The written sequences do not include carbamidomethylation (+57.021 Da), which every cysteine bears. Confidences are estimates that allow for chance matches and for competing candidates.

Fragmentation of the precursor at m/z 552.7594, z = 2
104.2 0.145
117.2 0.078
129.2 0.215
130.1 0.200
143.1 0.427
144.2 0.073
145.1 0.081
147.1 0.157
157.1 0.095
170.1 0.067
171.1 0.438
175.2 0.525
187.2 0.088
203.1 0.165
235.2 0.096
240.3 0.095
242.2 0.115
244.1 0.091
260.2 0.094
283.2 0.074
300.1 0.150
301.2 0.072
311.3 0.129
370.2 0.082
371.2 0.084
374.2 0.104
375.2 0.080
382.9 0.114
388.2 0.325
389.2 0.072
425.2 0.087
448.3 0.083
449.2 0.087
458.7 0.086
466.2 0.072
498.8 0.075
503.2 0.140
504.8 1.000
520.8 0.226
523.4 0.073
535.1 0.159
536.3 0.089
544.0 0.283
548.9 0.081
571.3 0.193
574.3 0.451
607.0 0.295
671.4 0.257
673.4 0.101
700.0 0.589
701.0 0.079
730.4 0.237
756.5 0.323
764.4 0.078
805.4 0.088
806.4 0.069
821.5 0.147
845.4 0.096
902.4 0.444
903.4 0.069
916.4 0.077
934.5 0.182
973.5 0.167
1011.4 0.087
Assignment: MAGDGVAEAQR
Assignment confidence: 99%
Mods: none
Chemical formula: C43H73N15O17S
Matched intensity: 27%
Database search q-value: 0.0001
Neutral mass: 1103.504 Da
Order taken from the database: A9-Q10
Ion assignments: 175.2 y1, 574.3 y5, 902.4 y9, 544.0 precursor-H2O^2, 730.4 y7, 973.5 y10, 203.1 b2, 503.2 y4, 374.2 y3, 673.4 y6, 845.4 y8, 157.1 y1-H2O, 260.2 b3, 903.4 y9 isotope

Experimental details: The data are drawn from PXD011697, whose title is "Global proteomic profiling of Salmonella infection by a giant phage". Source species: Salmonella phage SPN3US. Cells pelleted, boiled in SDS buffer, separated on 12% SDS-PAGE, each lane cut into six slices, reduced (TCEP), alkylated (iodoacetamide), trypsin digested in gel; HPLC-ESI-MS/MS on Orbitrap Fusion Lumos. Experimental condition: material: cells; medium: M9CA medium with glucose. The protease used was trypsin. The experiment used Orbitrap Fusion Lumos as its mass spectrometer. The fragment scans are low resolution (about ±0.5 m/z).